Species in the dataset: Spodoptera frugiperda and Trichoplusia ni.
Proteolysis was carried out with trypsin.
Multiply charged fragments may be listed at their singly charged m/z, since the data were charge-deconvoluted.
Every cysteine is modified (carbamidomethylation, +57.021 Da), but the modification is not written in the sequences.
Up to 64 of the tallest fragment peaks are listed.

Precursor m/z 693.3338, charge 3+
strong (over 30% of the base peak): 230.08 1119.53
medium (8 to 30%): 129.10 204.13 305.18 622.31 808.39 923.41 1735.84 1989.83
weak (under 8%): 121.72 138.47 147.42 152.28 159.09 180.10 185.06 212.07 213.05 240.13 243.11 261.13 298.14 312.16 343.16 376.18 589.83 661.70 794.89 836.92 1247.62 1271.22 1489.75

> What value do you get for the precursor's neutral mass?
Taking the proton mass 1.00728 off the m/z and then multiplying by 3 gives 2076.980 Da.

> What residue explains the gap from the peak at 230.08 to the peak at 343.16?
Measured gap 113.08 versus residue mass 113.08: a match to leucine or isoleucine (L/I).

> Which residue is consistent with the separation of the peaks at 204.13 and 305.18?
The peaks are 101.05 apart, matching threonine (T) with residue mass 101.05.

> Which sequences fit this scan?
DNIM[+15.9949]VNQKPVDWTSETGK
Chance of being right: 0.99
Lower-ranked matches: -

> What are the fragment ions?
204.13 y2, 305.18 y3, 261.13 y5++, 622.31 y6, 808.39 y7, 923.41 y8, 1119.53 y10, 1247.62 y11, 1489.75 y13, 794.89 y14++, 1735.84 y15, 230.08 b2, 343.16 b3, 129.10 y1-H2O, 212.07 b2-H2O, 213.05 b2-NH3, 243.11 int. NQ, 312.16 int. PVD, 159.09 Imm-W